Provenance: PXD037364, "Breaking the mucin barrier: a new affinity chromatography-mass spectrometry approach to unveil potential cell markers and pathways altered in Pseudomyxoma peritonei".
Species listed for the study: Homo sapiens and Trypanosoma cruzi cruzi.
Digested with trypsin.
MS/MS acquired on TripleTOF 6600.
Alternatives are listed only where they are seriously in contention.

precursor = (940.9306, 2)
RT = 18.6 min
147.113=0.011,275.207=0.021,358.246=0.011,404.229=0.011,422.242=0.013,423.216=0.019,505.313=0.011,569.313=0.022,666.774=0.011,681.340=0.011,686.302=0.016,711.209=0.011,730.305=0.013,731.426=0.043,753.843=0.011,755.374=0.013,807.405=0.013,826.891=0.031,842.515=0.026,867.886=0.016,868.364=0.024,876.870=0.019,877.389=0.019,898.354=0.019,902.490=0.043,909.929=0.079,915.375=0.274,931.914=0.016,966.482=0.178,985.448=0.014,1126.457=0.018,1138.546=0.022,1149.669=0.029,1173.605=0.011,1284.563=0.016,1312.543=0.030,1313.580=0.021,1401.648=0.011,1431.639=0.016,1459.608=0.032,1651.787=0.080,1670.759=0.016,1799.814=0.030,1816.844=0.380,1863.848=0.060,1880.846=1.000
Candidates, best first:
1. NDGHYRGDPNWFM[Oxidation]KK | 0.99
Theoretical neutral mass: 1879.8424 Da
Mass error: +2.3 ppm
Cleavages seen: 8 of 14
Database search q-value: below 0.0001
Protein's organism: Homo sapiens
Observed mass: 1879.847 Da
Residues the ladder does not order: N1-D2, G3-R6, G7-D8, P9-N10
Fragment annotation: 147.113 y1; 275.207 y2; 358.246 y3-CH4SO; 404.229 y3-H2O; 422.242 y3; 505.313 y4-CH4SO; 569.313 y4; 730.305 b12²⁺; 867.886 b14²⁺; 898.354 b8-NH3; 902.490 y7-CH4SO; 915.375 b8; 931.914 parent-H2O²⁺; 966.482 y7; 1126.457 b10; 1138.546 y9; 1312.543 b11; 1459.608 b12; 1651.787 y13; 1880.846 parent